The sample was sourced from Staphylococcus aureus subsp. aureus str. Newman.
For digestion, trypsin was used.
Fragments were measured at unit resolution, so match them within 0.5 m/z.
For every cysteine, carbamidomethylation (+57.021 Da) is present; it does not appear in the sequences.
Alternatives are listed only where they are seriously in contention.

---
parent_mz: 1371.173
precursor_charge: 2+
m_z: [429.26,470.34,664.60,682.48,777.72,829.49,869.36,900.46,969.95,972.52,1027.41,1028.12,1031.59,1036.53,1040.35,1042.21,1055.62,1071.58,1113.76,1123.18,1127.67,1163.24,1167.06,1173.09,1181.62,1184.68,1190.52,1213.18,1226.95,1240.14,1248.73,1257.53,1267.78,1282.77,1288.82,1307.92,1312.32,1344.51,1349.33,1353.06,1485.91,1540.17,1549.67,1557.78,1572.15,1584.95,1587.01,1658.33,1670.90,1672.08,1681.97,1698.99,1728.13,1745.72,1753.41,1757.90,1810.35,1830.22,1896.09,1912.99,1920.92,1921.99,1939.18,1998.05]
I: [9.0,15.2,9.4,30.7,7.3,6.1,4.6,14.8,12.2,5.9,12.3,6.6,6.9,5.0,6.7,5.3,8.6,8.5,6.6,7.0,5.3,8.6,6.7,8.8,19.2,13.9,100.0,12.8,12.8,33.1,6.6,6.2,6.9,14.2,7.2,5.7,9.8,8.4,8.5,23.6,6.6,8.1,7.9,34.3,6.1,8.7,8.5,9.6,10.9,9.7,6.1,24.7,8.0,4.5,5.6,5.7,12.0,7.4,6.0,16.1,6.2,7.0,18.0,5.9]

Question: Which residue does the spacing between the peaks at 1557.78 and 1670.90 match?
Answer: For a gap of 113.12, the match is leucine or isoleucine (L/I), with residue mass 113.08.

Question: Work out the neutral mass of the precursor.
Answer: 2740.331 Da, where the mass equals 2 times (m/z − 1.00728).

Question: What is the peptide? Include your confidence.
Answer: VYVPNDDEGR[+10.0083]TTTVIGNAFPDSEVK[+8.0142]
Match probability: 0.99

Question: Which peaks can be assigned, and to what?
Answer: y(4) (470.34); y(6) (682.48); y(7) (829.49); y(8) (900.46); y(18)++ (969.95); b(9)-NH3 (972.52); y(10) (1071.58); a(10) (1127.67); y(22)-H2O++ (1181.62); y(11) (1184.68); y(22)++ (1190.52); y(23)++ (1240.14); y(14) (1485.91); b(14) (1557.78); y(15) (1587.01); b(15) (1670.90); b(15) 13C (1672.08); b(18)-NH3 (1896.09); b(18) (1912.99); y(18)-H2O (1920.92); y(18) (1939.18)

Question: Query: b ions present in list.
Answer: b14, b15 and b18.

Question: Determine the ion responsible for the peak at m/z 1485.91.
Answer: m/z 1485.91 is labelled y(14), which refers to the last 14 residues (TTVIGNAFPDSEVK), charge 1+.